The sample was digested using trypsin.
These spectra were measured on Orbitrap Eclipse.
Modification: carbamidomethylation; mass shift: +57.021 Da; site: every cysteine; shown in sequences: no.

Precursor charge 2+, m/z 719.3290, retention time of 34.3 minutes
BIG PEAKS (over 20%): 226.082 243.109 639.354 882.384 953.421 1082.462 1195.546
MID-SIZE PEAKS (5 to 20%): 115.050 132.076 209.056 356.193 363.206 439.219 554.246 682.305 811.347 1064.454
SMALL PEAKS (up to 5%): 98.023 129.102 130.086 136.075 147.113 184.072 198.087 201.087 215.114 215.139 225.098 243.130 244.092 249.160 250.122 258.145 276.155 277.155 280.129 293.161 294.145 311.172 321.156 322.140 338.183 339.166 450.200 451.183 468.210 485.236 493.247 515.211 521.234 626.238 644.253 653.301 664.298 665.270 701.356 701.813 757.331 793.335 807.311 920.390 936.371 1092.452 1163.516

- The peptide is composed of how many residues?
  12 residues long.

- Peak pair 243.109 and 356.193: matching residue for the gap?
  The spacing comes out at 113.084. That corresponds to leucine or isoleucine (L/I), residue mass 113.084.

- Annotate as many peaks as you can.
  147.11 [y1+ +K] | 276.16 [y2+ +E] | 439.22 [y3+ +Y] | 554.25 [y4+ +D] | 682.31 [y5+ +Q] | 811.35 [y6+ +E] | 882.38 [y7+ +A] | 953.42 [y8+ +A] | 1082.46 [y9+ +E] | 1195.55 [y10+ +I] | 243.11 [b2+ +NQ] | 356.19 [b3+ +I] | 485.24 [b4+ +E] | 129.10 [y1-H2O+] | 130.09 [y1-NH3+] | 258.15 [y2-H2O+] | 664.30 [y5-H2O+] | 793.34 [y6-H2O+] | 1064.45 [y9-H2O+] | 653.30 [y11-H2O++] | 225.10 [b2-H2O+] | 226.08 [b2-NH3+] | 338.18 [b3-H2O+] | 339.17 [b3-NH3+] | 468.21 [b4-NH3+] | 215.11 [a2+] | 201.09 [int. EA] | 244.09 [int. QD] | 136.08 [immonium Y]

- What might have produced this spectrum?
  {"NQIEAAEQDYEK": "99%"}